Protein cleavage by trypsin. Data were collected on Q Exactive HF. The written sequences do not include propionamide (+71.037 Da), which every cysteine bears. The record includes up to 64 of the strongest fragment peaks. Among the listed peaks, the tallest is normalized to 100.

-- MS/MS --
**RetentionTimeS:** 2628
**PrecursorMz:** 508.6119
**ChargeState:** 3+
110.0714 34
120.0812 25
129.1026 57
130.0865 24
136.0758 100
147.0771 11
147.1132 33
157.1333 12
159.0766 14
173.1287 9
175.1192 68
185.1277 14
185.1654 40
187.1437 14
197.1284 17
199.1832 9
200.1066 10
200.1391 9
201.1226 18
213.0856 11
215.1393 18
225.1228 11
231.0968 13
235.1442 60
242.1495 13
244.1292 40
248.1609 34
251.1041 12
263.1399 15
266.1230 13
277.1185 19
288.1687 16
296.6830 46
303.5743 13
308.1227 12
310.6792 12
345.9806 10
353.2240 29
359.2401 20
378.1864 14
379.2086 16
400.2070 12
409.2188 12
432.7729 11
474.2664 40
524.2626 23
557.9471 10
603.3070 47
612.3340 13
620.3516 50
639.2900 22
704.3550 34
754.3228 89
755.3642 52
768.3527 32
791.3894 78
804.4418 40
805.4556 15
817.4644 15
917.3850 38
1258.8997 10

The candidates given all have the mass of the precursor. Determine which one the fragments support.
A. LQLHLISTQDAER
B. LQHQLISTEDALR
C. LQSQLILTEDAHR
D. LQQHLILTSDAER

The answer is B.

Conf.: high, 99%
Explained peaks: 110.0714 [H immonium]; 175.1192 [y1]; 225.1228 [b2-NH3]; 242.1495 [b2]; 310.6792 [b5++]; 359.2401 [y3]; 379.2086 [b3]; 474.2664 [y4]; 603.3070 [y5]; 620.3516 [b5]; 704.3550 [y6]; 791.3894 [y7]
Likely co-fragmented peptide: VYDDMAFR [z=2] - 263.1399 [b2]; 524.2626 [y4]; 639.2900 [y5]; 754.3228 [y6]; 917.3850 [y7]